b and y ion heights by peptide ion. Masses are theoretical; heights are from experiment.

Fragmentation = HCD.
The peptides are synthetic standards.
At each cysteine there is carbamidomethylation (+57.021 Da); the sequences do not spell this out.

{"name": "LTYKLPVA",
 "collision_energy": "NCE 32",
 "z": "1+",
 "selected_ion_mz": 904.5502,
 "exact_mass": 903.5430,
 "msms": [[619.381, 100, "b(5)"], [506.297, 31, "b(4)"], [286.176, 15, "y(3)"], [215.139, 9, "b(2)"], [399.260, 6, "y(4)"], [527.355, 4, "y(5)"], [378.202, 4, "b(3)"]]}

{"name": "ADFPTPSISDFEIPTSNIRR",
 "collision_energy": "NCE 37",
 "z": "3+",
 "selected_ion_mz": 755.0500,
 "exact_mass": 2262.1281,
 "msms": [[866.455, 100, "y(15) 2+"], [616.841, 53, "y(10) 2+"], [175.119, 53, "y(1)"], [965.505, 47, "y(17) 2+"], [817.928, 31, "y(14) 2+"], [717.870, 28, "y(12) 2+"], [843.480, 28, "y(7)"], [916.979, 26, "y(16) 2+"], [187.071, 26, "b(2)"], [774.412, 20, "y(13) 2+"], [422.243, 15, "y(7) 2+"], [478.785, 13, "y(8) 2+"]]}

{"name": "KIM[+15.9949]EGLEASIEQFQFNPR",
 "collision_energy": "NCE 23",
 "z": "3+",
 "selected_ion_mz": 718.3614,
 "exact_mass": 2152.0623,
 "msms": [[272.172, 100, "y(2)"], [533.283, 83, "y(4)"], [661.342, 79, "y(5)"], [808.410, 76, "y(6)"], [386.215, 62, "y(3)"], [936.469, 51, "y(7)"], [1065.511, 49, "y(8)"], [975.482, 43, "b(9)"], [1088.566, 32, "b(10)"], [609.308, 28, "b(11) 2+"], [746.871, 26, "b(13) 2+"], [888.450, 25, "b(8)"], [673.337, 23, "b(12) 2+"], [488.244, 21, "b(9) 2+"], [817.412, 21, "b(7)"], [1217.608, 20, "b(11)"], [810.901, 18, "b(14) 2+"], [688.370, 18, "b(6)"], [404.709, 17, "y(6) 2+"], [884.435, 14, "b(15) 2+"], [468.738, 14, "y(7) 2+"], [1345.667, 13, "b(12)"], [941.456, 9, "b(16) 2+"], [444.728, 8, "b(8) 2+"], [589.801, 8, "y(9) 2+"], [818.410, 8, "y(14) 2+"], [956.449, 7, "y(16) 2+"], [1492.735, 6, "b(13)"], [175.119, 6, "y(1)"], [389.222, 6, "b(3)"], [733.357, 6, "y(12) 2+"], [544.786, 6, "b(10) 2+"], [331.174, 5, "y(5) 2+"], [518.264, 5, "b(4)"], [409.210, 5, "b(7) 2+"], [1178.595, 4, "y(9)"], [633.317, 4, "y(10) 2+"], [575.286, 3, "b(5)"], [668.836, 2, "y(11) 2+"], [242.186, 2, "b(2)"], [1265.627, 2, "y(10)"], [1620.794, 1, "b(14)"], [344.689, 1, "b(6) 2+"]]}